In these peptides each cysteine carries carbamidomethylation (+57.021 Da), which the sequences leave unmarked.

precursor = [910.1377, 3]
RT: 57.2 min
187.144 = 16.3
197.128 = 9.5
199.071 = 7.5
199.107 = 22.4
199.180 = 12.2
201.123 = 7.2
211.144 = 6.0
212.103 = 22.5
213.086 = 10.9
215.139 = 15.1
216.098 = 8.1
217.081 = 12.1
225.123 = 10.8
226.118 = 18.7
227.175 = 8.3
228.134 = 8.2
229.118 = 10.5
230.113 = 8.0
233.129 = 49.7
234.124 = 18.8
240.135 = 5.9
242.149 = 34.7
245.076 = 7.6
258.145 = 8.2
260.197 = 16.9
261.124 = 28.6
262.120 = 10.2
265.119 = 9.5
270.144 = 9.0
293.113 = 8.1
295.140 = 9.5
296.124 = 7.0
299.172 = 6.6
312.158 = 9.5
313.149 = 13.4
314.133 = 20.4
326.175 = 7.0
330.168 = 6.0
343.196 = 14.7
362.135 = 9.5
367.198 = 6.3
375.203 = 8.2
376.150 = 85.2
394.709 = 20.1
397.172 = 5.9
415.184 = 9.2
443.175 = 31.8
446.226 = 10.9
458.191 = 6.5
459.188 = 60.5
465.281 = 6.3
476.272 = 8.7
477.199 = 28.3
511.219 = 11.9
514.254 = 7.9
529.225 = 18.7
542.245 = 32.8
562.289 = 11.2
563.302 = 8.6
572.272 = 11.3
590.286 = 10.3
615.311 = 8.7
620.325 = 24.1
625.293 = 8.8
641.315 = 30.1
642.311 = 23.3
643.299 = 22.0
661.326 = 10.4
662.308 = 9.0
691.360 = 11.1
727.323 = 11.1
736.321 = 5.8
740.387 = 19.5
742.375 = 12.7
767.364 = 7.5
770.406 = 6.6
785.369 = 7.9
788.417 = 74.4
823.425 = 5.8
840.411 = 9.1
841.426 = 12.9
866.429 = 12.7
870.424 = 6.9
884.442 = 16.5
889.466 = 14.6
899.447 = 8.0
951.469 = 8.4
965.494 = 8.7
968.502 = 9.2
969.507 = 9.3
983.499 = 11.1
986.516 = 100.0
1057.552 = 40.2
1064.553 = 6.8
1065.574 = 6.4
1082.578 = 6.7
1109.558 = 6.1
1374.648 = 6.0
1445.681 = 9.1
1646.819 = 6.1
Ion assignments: y2 = 260.20, y4 = 476.27, y5 = 563.30, y6 = 620.33, y7 = 691.36, y8 = 788.42, y8 2+ = 394.71, y9 = 889.47, y10 = 986.52, y11 = 1057.55, y16 = 1646.82, b2 = 242.15, b3 = 343.20, b7 = 785.37, b8 = 884.44, b9 = 983.50, b10 = 1082.58, y8-H2O = 770.41, y10-H2O = 968.50, y10-NH3 = 969.51, b2-NH3 = 225.12, b3-NH3 = 326.18, b7-H2O = 767.36, b8-H2O = 866.43, b9-H2O = 965.49, b10-H2O = 1064.55, internal AGS = 216.10, internal PAG = 226.12, internal APT = 270.14, internal PTD-H2O = 296.12, internal DTL-H2O = 312.16, internal PAGS = 313.15, internal PTD = 314.13, internal DTL = 330.17, internal APTP = 367.20, internal PYD = 376.15, internal TPTD = 415.18, internal PTDE = 443.18, internal PYDT = 477.20, internal PAGSSE = 529.23, internal PTDEV = 542.25, internal PYDTL = 590.29, internal PTDEVV = 641.32
Best candidate: IQTPTDEVVVPYDTLAPTPAGSSEIK
Conf.: secure, 99%
Mods: none
Molecular formula: C121H194N28O43
Mass error: +2.1 ppm
Intensity explained: 55%
Backbone bonds with an ion: 15 of 25
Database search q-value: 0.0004
Observed mass: 2727.391 Da

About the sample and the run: The proteins had been digested by trypsin. Fragmentation was done with HCD.